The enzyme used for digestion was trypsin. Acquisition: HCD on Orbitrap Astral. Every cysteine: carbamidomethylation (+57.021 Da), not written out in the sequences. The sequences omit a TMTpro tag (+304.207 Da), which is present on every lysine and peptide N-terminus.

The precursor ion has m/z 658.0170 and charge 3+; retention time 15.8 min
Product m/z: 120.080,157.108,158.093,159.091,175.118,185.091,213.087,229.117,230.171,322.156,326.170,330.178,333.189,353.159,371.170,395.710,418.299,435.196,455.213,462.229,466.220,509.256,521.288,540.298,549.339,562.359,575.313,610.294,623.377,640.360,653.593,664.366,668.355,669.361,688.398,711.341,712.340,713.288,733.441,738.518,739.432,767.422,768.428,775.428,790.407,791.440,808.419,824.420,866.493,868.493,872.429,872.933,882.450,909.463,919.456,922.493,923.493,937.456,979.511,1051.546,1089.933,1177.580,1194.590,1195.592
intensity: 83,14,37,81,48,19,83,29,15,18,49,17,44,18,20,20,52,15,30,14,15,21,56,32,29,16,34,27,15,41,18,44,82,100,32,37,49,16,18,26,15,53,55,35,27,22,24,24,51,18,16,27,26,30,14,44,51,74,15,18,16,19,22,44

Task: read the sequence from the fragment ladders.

The precursor sits at m/z 658.0170 with charge 3+, so the neutral mass is 1971.029 Da.

y ions read from the C-terminal end; the starting point is water plus a proton (19.018):
y1 175.118: +156.100 = R
y3 333.189: +158.071 = a mass that would fit A + S, or G + T
y4 462.229: +129.040 = E
y5 575.313: +113.084 = L/I
y6 688.398: +113.085 = L/I
y7 775.428: +87.030 = S
y8 922.493: +147.065 = F
Step from the final y ion to the whole peptide (MH+): 1049.54 = an unassigned stretch

b ions in order from the N-terminus, measured from a proton (1.007):
b1 418.299: +417.292 = L/I with the terminal +304.21
b2 549.339: +131.040 = M
b3 664.366: +115.027 = D
b5 808.419: +144.053 = a mass that would fit G + S
b6 937.456: +129.037 = E

The complement of y 922.493 lies 113.09 from b 937.456: L/I

Putting the steps together: LMD[144.053]ELFSLLE[158.071]R. This is not a full sequence. L = Leu or Ile.

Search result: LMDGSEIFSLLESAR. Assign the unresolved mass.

GS accounts for the 144.053 gap (calc. 144.053).
SA accounts for the 158.071 gap (calc. 158.069).
Whole peptide: calculated 1971.031 Da, measured 1971.029.

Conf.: 99%
Peak labels: 120.080 is immonium F, 157.108 is y1-H2O, 158.093 is y1-NH3, 175.118 is y1, 333.189 is y3, 418.299 is b1, 462.229 is y4, 549.339 is b2, 575.313 is y5, 664.366 is b3, 688.398 is y6, 775.428 is y7, 790.407 is b5-H2O, 808.419 is b5, 909.463 is a6, 919.456 is b6-H2O, 922.493 is y8, 923.493 is y8 M+1, 937.456 is b6